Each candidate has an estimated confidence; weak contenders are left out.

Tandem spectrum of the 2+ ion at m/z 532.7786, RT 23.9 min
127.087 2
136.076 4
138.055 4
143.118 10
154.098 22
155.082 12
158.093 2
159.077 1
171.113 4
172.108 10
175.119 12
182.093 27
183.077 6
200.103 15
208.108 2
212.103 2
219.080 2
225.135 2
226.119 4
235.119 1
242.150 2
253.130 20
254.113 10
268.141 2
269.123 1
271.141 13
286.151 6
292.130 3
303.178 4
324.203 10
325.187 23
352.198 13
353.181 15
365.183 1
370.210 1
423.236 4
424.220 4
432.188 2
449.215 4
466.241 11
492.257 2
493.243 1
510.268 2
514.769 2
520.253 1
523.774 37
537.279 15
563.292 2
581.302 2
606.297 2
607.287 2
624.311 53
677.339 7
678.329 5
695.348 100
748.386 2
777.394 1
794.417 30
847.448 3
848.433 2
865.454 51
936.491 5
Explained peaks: 175.119 = y1 +R, 303.178 = y2 +Q, 466.241 = y3 +Y, 537.279 = y4 +A, 624.311 = y5 +S, 695.348 = y6 +A, 794.417 = y7 +V, 865.454 = y8 +A, 936.491 = y9 +A, 200.103 = b2 +QA, 271.141 = b3 +A, 370.210 = b4 +V, 158.093 = y1-NH3, 286.151 = y2-NH3, 449.215 = y3-NH3, 520.253 = y4-NH3, 606.297 = y5-H2O, 607.287 = y5-NH3, 677.339 = y6-H2O, 678.329 = y6-NH3, 777.394 = y7-NH3, 847.448 = y8-H2O, 848.433 = y8-NH3, 182.093 = b2-H2O, 183.077 = b2-NH3, 253.130 = b3-H2O, 254.113 = b3-NH3, 352.198 = b4-H2O, 353.181 = b4-NH3, 423.236 = b5-H2O, 424.220 = b5-NH3, 510.268 = b6-H2O, 581.302 = b7-H2O, 172.108 = a2, 523.774 = precursor-H2O(2+), 143.118 = internal-AV-CO, 159.077 = internal-AS, 171.113 = internal-AV, 242.150 = internal-AAV, 292.130 = internal-YQ, 136.076 = imm(Y)
Putative peptide: QAAVASAYQR
Confidence in the match: 0.99
Modifications: none | Mass error: +1.5 ppm | Intensity explained: 84% | Protein: Phenylethanolamine N-methyltransferase (PNMT, P11086) | Position in protein: 20-29 | Protein's organism: Homo sapiens | Measured neutral mass: 1063.543 Da | Order taken from the database: none

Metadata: Derived from Homo sapiens. How were the ions fragmented? By HCD.